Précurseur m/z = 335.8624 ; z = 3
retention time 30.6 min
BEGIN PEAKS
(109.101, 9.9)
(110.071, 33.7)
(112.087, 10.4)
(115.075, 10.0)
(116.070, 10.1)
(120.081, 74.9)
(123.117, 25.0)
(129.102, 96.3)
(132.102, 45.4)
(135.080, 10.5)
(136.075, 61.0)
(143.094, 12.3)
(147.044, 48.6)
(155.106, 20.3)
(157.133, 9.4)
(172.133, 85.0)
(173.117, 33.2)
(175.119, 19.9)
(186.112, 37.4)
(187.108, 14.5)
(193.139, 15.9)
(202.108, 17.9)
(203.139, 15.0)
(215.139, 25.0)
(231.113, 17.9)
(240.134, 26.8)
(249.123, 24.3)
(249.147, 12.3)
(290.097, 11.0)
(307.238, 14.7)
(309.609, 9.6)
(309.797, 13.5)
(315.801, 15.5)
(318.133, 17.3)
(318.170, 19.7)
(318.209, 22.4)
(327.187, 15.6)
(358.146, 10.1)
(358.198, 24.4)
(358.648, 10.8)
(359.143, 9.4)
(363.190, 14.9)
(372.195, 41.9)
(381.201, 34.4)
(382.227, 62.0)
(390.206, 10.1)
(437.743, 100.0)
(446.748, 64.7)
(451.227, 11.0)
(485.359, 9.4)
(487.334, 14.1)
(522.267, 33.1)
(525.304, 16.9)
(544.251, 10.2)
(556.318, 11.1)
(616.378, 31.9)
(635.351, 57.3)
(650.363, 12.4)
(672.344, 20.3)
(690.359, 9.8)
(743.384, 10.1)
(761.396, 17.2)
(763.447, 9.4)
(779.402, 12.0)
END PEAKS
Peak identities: 132.10 = y1 +L, 203.14 = y2 +A, 487.33 = y4 +RK, 616.38 = y5 +E, 763.45 = y6 +F, 382.23 = y6^2, 446.75 = y7^2 +E, 390.21 = b3 +IEF, 437.74 = b7^2, 372.20 = b3-H2O, 215.14 = a2, 112.09 = Imm-R-NH3, 120.08 = Imm-F
Best match: IEFERKAL, probability 0.99
Molecular formula: C46H76N12O13
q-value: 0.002
Source protein: Putative RNA polymerase II subunit B1 CTD phosphatase RPAP2 (RPAP2, Q8IXW5)
Residues: 52-59
Precursor neutral mass: 1004.565 Da
Order taken from the database: R5-K6

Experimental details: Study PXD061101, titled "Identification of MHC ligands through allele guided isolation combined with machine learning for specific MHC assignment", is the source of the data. The sample analysed here came from Homo sapiens. Recorded for this sample: strain: LP-1; material: cell line MHC class I immunopeptides; extract: 35% acetonitrile C18 elution. There was no protease digestion in this experiment. The measurements used Q Exactive as the mass spectrometer and HCD for fragmentation.